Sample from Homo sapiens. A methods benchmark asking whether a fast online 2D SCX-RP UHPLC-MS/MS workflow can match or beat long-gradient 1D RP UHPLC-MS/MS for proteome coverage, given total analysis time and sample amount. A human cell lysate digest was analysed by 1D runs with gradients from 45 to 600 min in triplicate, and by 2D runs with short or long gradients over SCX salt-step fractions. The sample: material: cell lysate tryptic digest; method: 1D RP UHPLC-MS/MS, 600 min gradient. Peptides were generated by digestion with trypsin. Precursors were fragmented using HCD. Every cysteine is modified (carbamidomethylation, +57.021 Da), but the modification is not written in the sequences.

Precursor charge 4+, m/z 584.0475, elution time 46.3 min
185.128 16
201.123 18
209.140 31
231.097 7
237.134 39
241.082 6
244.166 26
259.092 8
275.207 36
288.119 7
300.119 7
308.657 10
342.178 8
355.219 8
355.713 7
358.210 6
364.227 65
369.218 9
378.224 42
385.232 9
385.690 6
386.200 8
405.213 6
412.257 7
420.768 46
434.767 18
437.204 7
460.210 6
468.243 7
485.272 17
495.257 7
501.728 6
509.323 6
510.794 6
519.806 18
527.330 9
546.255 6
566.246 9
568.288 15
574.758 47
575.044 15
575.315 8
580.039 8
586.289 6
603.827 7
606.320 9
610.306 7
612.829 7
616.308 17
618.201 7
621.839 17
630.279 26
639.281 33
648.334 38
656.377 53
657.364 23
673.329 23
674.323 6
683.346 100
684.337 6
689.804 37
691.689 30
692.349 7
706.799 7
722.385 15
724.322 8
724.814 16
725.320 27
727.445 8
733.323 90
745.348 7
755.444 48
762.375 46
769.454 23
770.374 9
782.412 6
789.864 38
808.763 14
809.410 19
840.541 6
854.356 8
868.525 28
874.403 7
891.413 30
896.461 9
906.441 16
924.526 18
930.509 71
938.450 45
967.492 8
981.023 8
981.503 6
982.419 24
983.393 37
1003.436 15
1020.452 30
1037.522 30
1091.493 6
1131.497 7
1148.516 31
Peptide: RKLEEVLSTEGAEENGNSDKK (near certain, 99%)
Molecular formula: C95H161N29O39 | Monoisotopic mass: 2332.1506 Da | Precursor mass error: +4.4 ppm | Protein match: Protein phosphatase 1G (PPM1G, O15355) | Taxon: Homo sapiens
Fragment assignments:
- y14++, 733.323
- b5, 656.377
- b6, 755.444
- y11++, 574.758
- y7, 762.375
- b6++, 378.224
- y6, 648.334
- y15++, 789.864
- y13++, 689.804
- y2, 275.207
- y12++, 639.281
- y11, 1148.516
- y9, 1020.452
- y8, 891.413
- b7, 868.525
- y14-NH3++ isotope, 725.320
- y12-H2O++, 630.279
- b12++, 657.364
- b7++, 434.767
- internal LS, 201.123
- b9-H2O++, 519.806
- b11++, 621.839
- y14-NH3++, 724.814
- y9-NH3, 1003.436
- b6-H2O++, 369.218
- y11-NH3++, 566.246
- b4, 527.330
- y14-H2O++, 724.322
- internal EE, 259.092
- a6, 727.445
- y7-NH3, 745.348
- b11-H2O++, 612.829
- internal TEG, 288.119
- internal TE, 231.097
- y8-NH3, 874.403
- y8-H2O++, 437.204
- y11-NH3, 1131.497
- y10, 1091.493
- internal EE-H2O, 241.082
- y10++, 546.255
- b4-H2O, 509.323
- y13+++, 460.210
- y9-H2O++, 501.728